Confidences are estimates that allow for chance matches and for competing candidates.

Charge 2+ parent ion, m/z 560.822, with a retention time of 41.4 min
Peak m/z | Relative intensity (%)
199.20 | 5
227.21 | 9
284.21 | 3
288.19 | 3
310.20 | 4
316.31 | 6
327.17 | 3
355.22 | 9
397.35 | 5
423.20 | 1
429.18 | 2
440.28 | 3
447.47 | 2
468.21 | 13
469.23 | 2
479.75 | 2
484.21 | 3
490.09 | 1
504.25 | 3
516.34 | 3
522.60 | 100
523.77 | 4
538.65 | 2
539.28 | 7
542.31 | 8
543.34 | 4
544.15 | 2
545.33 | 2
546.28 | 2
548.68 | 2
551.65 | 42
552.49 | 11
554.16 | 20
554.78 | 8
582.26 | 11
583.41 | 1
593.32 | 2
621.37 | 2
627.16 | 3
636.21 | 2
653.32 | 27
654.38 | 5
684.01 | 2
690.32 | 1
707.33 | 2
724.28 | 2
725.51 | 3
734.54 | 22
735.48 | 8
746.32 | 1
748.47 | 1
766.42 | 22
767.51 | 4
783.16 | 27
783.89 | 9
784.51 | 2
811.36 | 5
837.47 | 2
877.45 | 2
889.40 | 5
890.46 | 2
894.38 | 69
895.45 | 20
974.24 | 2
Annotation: 310.20 y2+; 468.21 y4+; 582.26 y5+; 766.42 y7+; 837.47 y8+; 894.38 y9+; 504.25 y10++; 227.21 b2+; 284.21 b3+; 355.22 b4+; 539.28 b6+; 724.28 b8+; 811.36 b9+; 877.45 y9-NH3+; 199.20 a2+; 440.28 a5+; 653.32 y6+ or b7+; 551.65 precursor-H2O++; 469.23 y4+ iso1; 583.41 y5+ iso1; 767.51 y7+ iso1; 895.45 y9+ iso1
Suggested sequence: LIGALANASYK (confident)
Chemical formula: C51H85N13O15
Cleavages seen: 8 of 10
Protein: Dipeptidase (SAMN02745229_02002, A0A1M5Z768)
Residues: 393-403
Taxon: Butyrivibrio fibrisolvens
Precursor neutral mass: 1119.629 Da
Residues the ladder does not order: L5-A6, Y10-K11

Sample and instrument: Experimental condition: medium: YCFA medium. Protein digestion was performed with trypsin. Ion dissociation was performed by CID. Fragments were measured at unit resolution, so match them within 0.5 m/z.